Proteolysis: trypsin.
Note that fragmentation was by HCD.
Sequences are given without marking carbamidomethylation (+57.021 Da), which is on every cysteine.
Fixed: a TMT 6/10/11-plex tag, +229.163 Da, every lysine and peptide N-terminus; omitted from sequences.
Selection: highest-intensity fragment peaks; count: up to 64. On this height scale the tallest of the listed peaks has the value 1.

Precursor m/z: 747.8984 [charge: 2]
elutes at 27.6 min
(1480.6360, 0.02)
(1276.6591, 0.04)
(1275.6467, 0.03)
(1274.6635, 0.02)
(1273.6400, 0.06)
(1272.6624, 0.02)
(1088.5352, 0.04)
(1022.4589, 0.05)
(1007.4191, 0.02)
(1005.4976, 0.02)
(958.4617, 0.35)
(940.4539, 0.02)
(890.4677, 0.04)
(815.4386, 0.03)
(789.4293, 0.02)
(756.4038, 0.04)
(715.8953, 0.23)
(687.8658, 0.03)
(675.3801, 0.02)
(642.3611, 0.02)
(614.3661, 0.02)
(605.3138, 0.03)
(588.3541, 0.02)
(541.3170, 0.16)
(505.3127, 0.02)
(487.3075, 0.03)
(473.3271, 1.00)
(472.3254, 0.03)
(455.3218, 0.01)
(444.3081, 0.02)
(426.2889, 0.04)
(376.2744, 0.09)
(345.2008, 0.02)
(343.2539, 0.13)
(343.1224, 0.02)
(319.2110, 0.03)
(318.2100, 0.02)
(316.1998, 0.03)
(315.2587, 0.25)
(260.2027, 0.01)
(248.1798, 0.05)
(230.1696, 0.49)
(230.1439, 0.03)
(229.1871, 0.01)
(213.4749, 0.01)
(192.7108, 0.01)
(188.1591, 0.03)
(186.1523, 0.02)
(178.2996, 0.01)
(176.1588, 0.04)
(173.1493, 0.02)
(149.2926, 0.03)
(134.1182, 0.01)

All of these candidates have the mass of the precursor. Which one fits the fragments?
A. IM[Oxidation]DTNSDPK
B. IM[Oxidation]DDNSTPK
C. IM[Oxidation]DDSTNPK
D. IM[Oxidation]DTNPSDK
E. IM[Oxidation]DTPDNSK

A, sequence IM[Oxidation]DTNSDPK.

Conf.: secure, 99%
Explained peaks: y(2) 473.3271; whole tag 230.1696; b(7)-CH4SO 958.4617; a(1) 315.2587; parent-CH4SO++ 715.8953; b(3)-CH4SO 541.3170; b(1) 343.2539; y(1) 376.2744; b(7) 1022.4589; b(2)-CH4SO 426.2889; y(8)-CH4SO 1088.5352; b(5)-CH4SO 756.4038; y(6) 890.4677; b(3) 605.3138; y(7) 1005.4976; y(3) 588.3541; b(4)-CH4SO 642.3611; y(5) 789.4293; y(4) 675.3801